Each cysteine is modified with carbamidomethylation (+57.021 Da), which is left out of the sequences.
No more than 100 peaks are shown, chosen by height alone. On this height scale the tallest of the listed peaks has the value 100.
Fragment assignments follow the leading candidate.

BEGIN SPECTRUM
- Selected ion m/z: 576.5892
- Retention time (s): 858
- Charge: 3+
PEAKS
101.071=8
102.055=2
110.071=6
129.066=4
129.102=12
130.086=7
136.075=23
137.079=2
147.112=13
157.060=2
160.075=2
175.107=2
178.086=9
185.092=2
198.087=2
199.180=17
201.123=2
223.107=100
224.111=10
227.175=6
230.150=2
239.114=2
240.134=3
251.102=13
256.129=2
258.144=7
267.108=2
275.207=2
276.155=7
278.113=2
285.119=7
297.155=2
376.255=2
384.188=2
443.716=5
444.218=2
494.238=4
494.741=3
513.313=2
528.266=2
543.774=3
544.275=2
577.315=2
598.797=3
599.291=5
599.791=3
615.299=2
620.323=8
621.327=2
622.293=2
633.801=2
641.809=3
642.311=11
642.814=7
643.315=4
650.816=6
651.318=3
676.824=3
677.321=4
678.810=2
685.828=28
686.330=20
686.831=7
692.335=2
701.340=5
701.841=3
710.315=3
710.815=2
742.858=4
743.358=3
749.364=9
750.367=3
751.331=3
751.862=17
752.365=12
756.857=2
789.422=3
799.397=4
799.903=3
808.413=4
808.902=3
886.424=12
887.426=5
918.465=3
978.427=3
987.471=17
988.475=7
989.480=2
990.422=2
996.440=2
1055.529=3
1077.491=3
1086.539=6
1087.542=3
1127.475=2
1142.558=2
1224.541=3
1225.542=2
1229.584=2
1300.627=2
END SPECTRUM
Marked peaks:
147.112  y1 +K
384.188  y6^2
987.471  y8 +GY
494.238  y8^2
1229.584  y10 +LE
615.299  y10^2
129.102  y1-18
130.086  y1-17
749.364  y6-18
102.055  immonium E
136.075  immonium Y
137.079  immonium Y M+1
494.741  y8^2 M+1
750.367  y6-18 M+1
988.475  y8 M+1
989.480  y8 M+2
Peptide matches:
#1 GDYYLEGYRDN[+0.9840]AYK, 0.25
Observed mass: 1726.746 Da

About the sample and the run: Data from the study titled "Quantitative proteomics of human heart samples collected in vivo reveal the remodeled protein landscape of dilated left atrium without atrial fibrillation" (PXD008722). Taxonomy: Homo sapiens. Conditions of this sample: material: right atrium biopsy; clinical group: mitral valve regurgitation; fraction: 12. Proteins were digested with trypsin. Instrument: Q Exactive, HCD.